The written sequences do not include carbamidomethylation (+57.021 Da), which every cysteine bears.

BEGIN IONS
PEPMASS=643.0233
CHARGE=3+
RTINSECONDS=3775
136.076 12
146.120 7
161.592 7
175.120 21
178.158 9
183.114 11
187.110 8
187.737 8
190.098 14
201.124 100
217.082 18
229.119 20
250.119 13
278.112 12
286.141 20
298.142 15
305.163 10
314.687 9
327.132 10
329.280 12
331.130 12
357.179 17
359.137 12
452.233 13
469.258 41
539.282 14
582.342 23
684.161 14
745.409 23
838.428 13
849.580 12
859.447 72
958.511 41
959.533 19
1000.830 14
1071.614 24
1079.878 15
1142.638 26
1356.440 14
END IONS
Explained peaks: 201.124 a2, 859.447 y6, 469.258 y3, 958.511 y7, 1142.638 y9, 1071.614 y8, 745.409 y5, 582.342 y4, 175.120 y1, 286.141 b3, 229.119 b2, 217.082 DT internal, 357.179 b4, 452.233 y3-NH3, 838.428 b9-H2O, 250.119 NY-CO internal, 278.112 NY internal, 136.076 immonium Y, 305.163 y2-NH3
Sequence: DLGADTVLALVNYIFFR, firm
PTMs: none | Elemental formula: C91H139N21O25 | Calculated monoisotopic mass: 1926.0251 Da | Mass error: +11.9 ppm | Explained intensity: 69% | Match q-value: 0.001 | Protein match: Serine proteinase inhibitor A3K (SERPINA3K, P22323) | Position in protein: 191-207 | Organism: Cavia porcellus | Measured neutral mass: 1926.048 Da | Order taken from the database: D1-L2, D5-L8

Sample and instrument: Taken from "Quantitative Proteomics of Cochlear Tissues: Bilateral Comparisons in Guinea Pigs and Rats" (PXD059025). The study covers Rattus norvegicus and Cavia porcellus. Sample conditions: run type: fraction series; material: cochlea (whole tissue); health: healthy; extract: SDS-PAGE in-gel trypsin digest; fraction: gel slice 4. The protein sample was treated with trypsin for digestion. Instrument: Q Exactive, HCD.